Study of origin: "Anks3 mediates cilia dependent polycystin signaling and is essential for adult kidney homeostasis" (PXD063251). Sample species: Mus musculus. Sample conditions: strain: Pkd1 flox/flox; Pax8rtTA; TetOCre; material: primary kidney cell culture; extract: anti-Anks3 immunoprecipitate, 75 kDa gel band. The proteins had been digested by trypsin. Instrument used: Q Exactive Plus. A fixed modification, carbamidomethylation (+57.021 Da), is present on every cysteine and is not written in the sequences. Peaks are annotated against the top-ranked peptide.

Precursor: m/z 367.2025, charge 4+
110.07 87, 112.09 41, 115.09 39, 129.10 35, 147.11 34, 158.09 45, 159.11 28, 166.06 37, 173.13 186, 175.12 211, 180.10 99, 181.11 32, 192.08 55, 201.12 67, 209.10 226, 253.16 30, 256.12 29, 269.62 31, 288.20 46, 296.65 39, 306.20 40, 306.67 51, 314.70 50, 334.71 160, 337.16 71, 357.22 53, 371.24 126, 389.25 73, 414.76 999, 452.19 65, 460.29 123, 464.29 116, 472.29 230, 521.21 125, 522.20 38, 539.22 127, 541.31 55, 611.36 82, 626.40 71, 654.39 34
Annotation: 175.12 y1 +R, 288.20 y2 +I, 472.29 y4 +PS, 314.70 y5^2 +R, 371.24 y6^2 +L, 414.76 y7^2 +S, 464.29 y8^2 +V, 209.10 b2 +AH, 337.16 b3 +Q, 452.19 b4 +D, 539.22 b5 +S, 158.09 y1-NH3, 357.22 y3-H2O, 611.36 y5-NH3, 521.21 b5-H2O, 181.11 a2, 173.13 internal SL-CO, 201.12 internal SL, 110.07 imm(H), 112.09 imm(R-NH3)
Possible identities:
* AHQDSVSLRPSIR (confident, 99%)
Molecular formula: C61H104N22O20
Monoisotopic mass: 1464.7797 Da
Precursor mass error: +0.8 ppm
Backbone bonds with an ion: 10 of 12
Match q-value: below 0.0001
Taxon: Mus musculus
Neutral mass: 1464.781 Da
Residues whose order the peaks leave open: A1-H2, P10-S11